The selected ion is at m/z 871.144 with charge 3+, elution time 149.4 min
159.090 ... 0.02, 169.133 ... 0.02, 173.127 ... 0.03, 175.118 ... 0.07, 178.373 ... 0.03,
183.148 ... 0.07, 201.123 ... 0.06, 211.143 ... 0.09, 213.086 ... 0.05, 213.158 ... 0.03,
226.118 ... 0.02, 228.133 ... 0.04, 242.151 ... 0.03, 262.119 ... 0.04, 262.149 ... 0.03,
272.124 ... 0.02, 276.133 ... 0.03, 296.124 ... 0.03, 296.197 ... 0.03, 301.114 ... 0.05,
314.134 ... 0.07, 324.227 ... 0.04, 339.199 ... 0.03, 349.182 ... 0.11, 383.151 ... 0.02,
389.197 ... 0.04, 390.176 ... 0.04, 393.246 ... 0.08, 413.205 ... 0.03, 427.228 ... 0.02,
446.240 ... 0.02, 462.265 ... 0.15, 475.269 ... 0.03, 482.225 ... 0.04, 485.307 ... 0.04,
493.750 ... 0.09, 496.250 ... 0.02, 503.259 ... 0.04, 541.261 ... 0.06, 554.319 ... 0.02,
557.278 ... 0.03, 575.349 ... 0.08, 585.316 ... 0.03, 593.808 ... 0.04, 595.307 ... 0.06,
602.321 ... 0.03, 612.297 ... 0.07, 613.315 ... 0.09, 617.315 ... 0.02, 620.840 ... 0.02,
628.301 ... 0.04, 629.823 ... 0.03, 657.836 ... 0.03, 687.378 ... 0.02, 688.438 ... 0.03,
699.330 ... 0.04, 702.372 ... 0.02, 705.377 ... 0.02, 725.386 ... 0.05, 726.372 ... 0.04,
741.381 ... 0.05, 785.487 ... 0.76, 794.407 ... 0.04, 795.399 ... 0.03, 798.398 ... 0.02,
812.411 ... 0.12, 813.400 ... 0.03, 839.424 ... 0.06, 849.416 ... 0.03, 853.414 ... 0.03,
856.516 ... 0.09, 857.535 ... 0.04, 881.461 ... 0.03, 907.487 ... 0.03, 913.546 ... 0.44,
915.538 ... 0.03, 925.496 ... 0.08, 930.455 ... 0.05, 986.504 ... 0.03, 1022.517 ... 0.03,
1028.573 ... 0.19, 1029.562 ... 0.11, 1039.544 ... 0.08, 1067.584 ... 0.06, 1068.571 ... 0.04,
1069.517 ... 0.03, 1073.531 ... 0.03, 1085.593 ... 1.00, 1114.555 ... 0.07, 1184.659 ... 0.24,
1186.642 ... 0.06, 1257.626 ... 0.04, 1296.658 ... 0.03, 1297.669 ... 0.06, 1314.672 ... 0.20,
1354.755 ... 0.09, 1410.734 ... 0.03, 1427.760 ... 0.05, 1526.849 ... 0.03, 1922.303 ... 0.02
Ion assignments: 175.118 y1 +R, 262.149 y2 +S, 349.182 y3 +S, 462.265 y4 +I, 575.349 y5 +I, 688.438 y6 +L, 785.487 y7 +P, 393.246 y7++, 856.516 y8 +A, 913.546 y9 +G, 1028.573 y10 +D, 1085.593 y11 +G, 1184.659 y12 +V, 1354.755 y14 +GL, 201.123 b2 +LS, 413.205 b4 +PD, 613.315 b6 +TV, 741.381 b7 +Q, 812.411 b8 +A, 925.496 b9 +I, 1039.544 b10 +N, 1257.626 b12 +FA, 1314.672 b13 +G, 1427.760 b14 +L, 1067.584 y11-H2O, 1068.571 y11-NH3, 595.307 b6-H2O, 794.407 b8-H2O, 795.399 b8-NH3, 907.487 b9-H2O, 1022.517 b10-NH3, 1296.658 b13-H2O, 1410.734 b14-NH3, 173.127 a2, 183.148 internal PL-CO, 211.143 internal PL, 213.086 internal PD, 213.158 internal LV, 226.118 internal GAP, 228.133 internal VQ, 242.151 internal AGL, 262.119 internal NF, 272.124 internal VGD, 276.133 internal FAG, 296.124 internal PDT-H2O, 301.114 internal GDGA, 314.134 internal PDT, 324.227 internal PLI, 339.199 internal GAPL, 390.176 internal NFAG, 427.228 internal QAIN, 446.240 internal AINF, 541.261 internal PDTVQ, 612.297 internal PDTVQA
Sequences that fit:
1) LSPDTVQAINFAGLVGDGAPLIISSR [near certain, 99%]
Modified residues: none
Formula: C116H191N31O37
Bond coverage: 21 of 25
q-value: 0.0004
Observed mass: 2610.410 Da

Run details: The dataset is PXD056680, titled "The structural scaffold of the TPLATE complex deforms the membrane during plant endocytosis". Sample origin: Arabidopsis thaliana. Cleaved with trypsin.